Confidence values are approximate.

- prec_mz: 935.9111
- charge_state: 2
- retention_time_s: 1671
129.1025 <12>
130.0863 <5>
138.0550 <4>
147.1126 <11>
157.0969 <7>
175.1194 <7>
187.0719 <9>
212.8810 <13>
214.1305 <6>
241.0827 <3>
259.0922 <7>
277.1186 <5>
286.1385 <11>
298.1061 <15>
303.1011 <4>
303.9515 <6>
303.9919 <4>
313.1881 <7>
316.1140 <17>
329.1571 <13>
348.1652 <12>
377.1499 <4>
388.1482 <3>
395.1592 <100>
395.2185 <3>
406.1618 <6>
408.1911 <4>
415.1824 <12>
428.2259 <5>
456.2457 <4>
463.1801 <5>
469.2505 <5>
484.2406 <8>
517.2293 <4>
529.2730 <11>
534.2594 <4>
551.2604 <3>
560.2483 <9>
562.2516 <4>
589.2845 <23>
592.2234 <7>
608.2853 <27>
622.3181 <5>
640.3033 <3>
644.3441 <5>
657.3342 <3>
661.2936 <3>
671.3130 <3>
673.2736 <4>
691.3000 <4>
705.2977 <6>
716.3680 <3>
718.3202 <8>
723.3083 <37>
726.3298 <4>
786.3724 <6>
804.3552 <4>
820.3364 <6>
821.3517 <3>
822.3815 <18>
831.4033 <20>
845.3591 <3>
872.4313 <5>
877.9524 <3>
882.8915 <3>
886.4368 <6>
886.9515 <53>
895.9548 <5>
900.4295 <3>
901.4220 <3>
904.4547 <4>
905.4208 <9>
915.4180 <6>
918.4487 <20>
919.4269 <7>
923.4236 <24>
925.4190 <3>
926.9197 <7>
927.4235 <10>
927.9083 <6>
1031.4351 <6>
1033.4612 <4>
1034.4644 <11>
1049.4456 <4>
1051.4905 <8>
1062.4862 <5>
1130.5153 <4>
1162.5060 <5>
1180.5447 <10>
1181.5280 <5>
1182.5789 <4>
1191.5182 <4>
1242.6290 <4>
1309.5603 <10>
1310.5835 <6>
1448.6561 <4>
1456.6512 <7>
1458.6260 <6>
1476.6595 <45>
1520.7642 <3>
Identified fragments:
y1	147.1126
y2	298.1061
y3	395.1592
y4	551.2604
y5	608.2853
y6	723.3083
y7	822.3815
y8	923.4236
y9	1051.4905
y11	1309.5603
y12	1456.6512
b2	157.0969
b3	286.1385
b4	415.1824
b5	562.2516
b6	691.3000
b7	820.3364
b9	1049.4456
b13	1476.6595
y1-NH3	130.0863
y3-H2O	377.1499
y6-H2O	705.2977
y8-H2O	905.4208
y9-H2O	1033.4612
y9-NH3	1034.4644
y10-H2O	1162.5060
b9-H2O	1031.4351
a2	129.1025
a5	534.2594
a13	1448.6561
int. GE	187.0719
int. GR	214.1305
int. EE-H2O	241.0827
int. EE	259.0922
int. EF	277.1186
int. GEE	316.1140
int. DGR	329.1571
int. EEF-H2O	388.1482
int. EEF	406.1618
int. VDGR	428.2259
int. GEEF	463.1801
Best candidate: VGEEFEEQTVDGRPC(+47.98)K (confidence 90%)
Chemical formula: C76H119N21O32S
Precursor error: +1.4 ppm
Explained intensity: 55%
Cleavages seen: 14 of 15
Taxon: Homo sapiens
Residues the ladder does not order: V1-G2

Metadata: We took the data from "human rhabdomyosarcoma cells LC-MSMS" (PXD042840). Taxon: Homo sapiens. Sample conditions: run type: blank. Peptides were produced with trypsin as the protease. Instrument used: Q Exactive HF. Fragmentation used: HCD.